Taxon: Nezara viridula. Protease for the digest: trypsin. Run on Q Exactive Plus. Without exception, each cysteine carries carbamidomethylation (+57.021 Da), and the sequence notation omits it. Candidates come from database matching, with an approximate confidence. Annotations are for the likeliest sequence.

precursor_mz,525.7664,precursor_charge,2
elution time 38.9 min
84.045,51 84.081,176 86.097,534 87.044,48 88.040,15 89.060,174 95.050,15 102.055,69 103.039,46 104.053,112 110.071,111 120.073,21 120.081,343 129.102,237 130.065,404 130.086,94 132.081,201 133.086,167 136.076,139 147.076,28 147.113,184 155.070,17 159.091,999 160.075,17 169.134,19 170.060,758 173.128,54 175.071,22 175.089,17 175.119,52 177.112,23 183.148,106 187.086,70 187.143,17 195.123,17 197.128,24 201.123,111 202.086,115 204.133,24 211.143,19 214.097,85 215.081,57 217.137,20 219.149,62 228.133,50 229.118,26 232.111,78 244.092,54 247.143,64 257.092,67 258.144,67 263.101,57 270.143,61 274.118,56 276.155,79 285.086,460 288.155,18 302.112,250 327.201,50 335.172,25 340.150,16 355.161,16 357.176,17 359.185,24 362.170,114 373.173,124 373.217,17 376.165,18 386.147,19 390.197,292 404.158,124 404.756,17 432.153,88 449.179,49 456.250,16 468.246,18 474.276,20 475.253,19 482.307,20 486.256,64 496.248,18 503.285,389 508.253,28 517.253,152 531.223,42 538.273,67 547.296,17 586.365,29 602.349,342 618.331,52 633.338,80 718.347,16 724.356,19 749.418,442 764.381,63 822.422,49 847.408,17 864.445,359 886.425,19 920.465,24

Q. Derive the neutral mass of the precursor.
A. (m/z − 1.00728) × 2 = 1049.518 Da.

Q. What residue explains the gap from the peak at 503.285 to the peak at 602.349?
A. The step is 99.064; valine (V) has residue mass 99.068 and matches it.

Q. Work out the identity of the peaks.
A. {"147.113": "y1", "276.155": "y2", "390.197": "y3", "503.285": "y4", "602.349": "y5", "749.418": "y6", "864.445": "y7", "302.112": "b2", "449.179": "b3", "129.102": "y1-H2O", "130.086": "y1-NH3", "258.144": "y2-H2O", "373.173": "y3-NH3", "486.256": "y4-NH3", "274.118": "a2", "517.253": "p-NH3^2", "219.149": "internal FV-CO", "228.133": "internal LN", "244.092": "internal NE", "247.143": "internal FV", "263.101": "internal DF", "327.201": "internal VLN", "357.176": "internal LNE", "362.170": "internal DFV", "475.253": "internal DFVL", "84.045": "Imm-E-H2O", "84.081": "Imm-K-NH3", "86.097": "Imm-L/I", "88.040": "Imm-D", "102.055": "Imm-E", "120.081": "Imm-F", "159.091": "Imm-W"}

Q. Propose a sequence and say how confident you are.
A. WDFVLNEK (99%)

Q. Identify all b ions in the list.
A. b2 and b3.

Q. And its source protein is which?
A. Transmembrane protein 87A (NEZAVI_LOCUS14964, A0A9P0HT05), residues 27 to 34.

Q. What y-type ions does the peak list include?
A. y1, y2, y3, y4, y5, y6 and y7.

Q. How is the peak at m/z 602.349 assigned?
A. m/z 602.349: y5, the last 5 residues (VLNEK), charge 1+.